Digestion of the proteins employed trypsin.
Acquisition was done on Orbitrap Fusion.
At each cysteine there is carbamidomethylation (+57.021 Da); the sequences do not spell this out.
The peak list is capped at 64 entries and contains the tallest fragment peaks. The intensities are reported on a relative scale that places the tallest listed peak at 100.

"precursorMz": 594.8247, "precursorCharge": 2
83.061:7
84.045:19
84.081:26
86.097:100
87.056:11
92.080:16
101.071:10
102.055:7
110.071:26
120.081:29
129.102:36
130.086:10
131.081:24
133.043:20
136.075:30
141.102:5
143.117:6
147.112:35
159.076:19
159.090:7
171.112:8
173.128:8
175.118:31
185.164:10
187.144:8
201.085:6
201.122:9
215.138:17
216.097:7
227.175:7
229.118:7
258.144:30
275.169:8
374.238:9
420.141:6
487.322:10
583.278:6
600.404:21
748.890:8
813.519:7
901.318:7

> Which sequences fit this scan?
ASGCNVLLVQK
ID confidence: near certain

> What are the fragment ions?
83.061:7 unassigned
84.045:19 Imm-Q-NH3
84.081:26 Imm-K-NH3
86.097:100 Imm-L/I
87.056:11 Imm-N
92.080:16 unassigned
101.071:10 Imm-Q
102.055:7 unassigned
110.071:26 unassigned
120.081:29 unassigned
129.102:36 y1-H2O
130.086:10 y1-NH3
131.081:24 a2
133.043:20 Imm-C(cam)
136.075:30 unassigned
141.102:5 unassigned
143.117:6 unassigned
147.112:35 y1
159.076:19 b2
159.090:7 unassigned
171.112:8 unassigned
173.128:8 unassigned
175.118:31 unassigned
185.164:10 unassigned
187.144:8 unassigned
201.085:6 unassigned
201.122:9 unassigned
215.138:17 unassigned
216.097:7 b3
227.175:7 int LL
229.118:7 unassigned
258.144:30 y2-NH3
275.169:8 y2
374.238:9 y3
420.141:6 unassigned
487.322:10 y4
583.278:6 unassigned
600.404:21 y5
748.890:8 unassigned
813.519:7 y7
901.318:7 unassigned

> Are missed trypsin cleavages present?
The peptide contains none.

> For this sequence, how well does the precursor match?
The m/z should be 594.8239 in theory, so the error is +1.3 ppm.

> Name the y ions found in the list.
y1, y2, y3, y4, y5 and y7.